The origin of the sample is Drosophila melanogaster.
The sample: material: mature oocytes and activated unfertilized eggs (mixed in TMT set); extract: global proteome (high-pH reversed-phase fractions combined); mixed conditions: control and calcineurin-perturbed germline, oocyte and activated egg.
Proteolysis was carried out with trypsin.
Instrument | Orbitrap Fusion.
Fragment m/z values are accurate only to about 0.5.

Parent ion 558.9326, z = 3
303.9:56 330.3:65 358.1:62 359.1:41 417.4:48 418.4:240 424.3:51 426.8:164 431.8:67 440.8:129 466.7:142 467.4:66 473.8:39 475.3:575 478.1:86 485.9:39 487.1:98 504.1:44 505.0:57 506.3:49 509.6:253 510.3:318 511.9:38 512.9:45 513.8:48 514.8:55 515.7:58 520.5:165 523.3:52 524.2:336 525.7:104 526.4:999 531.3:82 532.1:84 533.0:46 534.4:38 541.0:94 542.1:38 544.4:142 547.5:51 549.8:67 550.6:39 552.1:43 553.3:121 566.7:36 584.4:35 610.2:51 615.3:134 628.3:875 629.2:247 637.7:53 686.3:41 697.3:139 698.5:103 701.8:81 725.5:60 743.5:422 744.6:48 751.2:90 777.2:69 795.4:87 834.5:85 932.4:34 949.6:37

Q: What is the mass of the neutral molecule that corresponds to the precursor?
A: In daltons, 1673.776, from (m/z − 1.00728) × 3.

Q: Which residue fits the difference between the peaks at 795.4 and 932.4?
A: Observed 137.0, residue mass 137.1, matched to histidine (H).

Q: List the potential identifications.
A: {"[TMT6plex]-EQQQHS[Phospho]PINER": "99%"}

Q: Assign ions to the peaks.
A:
- y4, 531.3
- y5, 628.3
- y6, 795.4
- y7, 932.4
- y7(2+), 466.7
- b2, 487.1
- b3, 615.3
- b4, 743.5
- b5(2+), 440.8
- b6(2+), 524.2
- b10(2+), 751.2
- y6-H3PO4, 697.3
- y7-H3PO4, 834.5
- b4-H2O, 725.5
- b6-H3PO4, 949.6
- b6-H3PO4(2+), 475.3
- b10-H3PO4(2+), 701.8
- precursor-H3PO4(3+), 526.4
- precursor-H2O(3+), 553.3
- b4 iso1, 744.6

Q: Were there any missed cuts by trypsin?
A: The peptide contains none.

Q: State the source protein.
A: Uncharacterized protein CG1677 (CG1677, Q0E5N4), residues 124 to 134 (shared; other genes: 1).

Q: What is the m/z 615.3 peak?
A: The identity of the m/z 615.3 peak is b3: the first 3 residues (EQQ), charge 1+.

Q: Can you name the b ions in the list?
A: b2, b3, b4, b5, b6 and b10.